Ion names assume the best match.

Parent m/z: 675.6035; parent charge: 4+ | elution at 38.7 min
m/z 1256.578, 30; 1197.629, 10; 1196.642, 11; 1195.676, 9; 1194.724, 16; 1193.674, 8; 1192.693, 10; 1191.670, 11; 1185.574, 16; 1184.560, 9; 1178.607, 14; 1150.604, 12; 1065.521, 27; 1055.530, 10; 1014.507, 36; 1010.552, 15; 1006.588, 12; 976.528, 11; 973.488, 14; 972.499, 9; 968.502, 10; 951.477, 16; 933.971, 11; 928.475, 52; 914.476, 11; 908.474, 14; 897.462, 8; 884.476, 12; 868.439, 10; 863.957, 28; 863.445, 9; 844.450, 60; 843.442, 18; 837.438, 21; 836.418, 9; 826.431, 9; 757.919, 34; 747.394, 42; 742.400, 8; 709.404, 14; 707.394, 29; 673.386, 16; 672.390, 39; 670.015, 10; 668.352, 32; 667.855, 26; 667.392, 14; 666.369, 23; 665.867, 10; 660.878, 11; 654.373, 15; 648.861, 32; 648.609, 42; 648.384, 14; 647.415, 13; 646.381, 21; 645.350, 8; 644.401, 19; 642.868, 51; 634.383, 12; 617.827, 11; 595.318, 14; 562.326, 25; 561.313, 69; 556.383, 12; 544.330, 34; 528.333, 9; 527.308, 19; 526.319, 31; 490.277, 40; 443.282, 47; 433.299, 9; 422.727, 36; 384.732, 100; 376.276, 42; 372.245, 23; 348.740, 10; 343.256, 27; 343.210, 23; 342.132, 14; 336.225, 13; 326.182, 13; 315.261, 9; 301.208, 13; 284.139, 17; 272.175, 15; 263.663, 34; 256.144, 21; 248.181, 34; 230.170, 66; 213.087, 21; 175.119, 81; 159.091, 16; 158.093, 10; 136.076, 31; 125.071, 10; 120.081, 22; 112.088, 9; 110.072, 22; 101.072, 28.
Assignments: 101.072 imm(Q) | 112.088 imm(R-NH3) | 120.081 imm(F) | 158.093 y1-NH3 | 159.091 imm(W) | 175.119 y1 | 230.170 intact tag | 301.208 b1 | 326.182 y3-NH3 | 342.132 PDE internal | 343.210 y3 | 372.245 b2 | 422.727 y7²⁺ | 443.282 b3 | 490.277 y4 | 526.319 b4-H2O | 544.330 b4 | 561.313 y5 | 654.373 b5-H2O | 672.390 b5 | 707.394 b10²⁺ | 742.400 PDGK[TMT6plex]D internal | 747.394 y6 | 757.919 b11²⁺ | 843.442 PDGK[TMT6plex]DT internal | 844.450 y7 | 863.957 b13²⁺ | 884.476 b7 | 908.474 y14²⁺ | 928.475 b14²⁺ | 968.502 b15-NH3²⁺ | 973.488 y8 | 1014.507 y16²⁺ | 1185.574 y10
Suggested sequence: [TMT6plex]-AAATQPDGK[TMT6plex]DTPDEPWAFPAR
Confidence in the match: 99%
Competing matches: none
Molecular formula: C115[13C]8H185N29[15N]2O37
Theoretical neutral mass: 2698.3757 Da
Error: +3.4 ppm
Intensity explained: 46%
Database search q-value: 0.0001
Species: Rattus norvegicus
Residues whose order the peaks leave open: P6-D7, G8-D10, P12-D13, P19-A20

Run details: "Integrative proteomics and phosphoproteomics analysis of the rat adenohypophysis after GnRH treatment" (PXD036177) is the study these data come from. Sample species: Rattus norvegicus. Enzymatic digestion was performed using trypsin. Note that the data were acquired on Q Exactive HF with HCD fragmentation.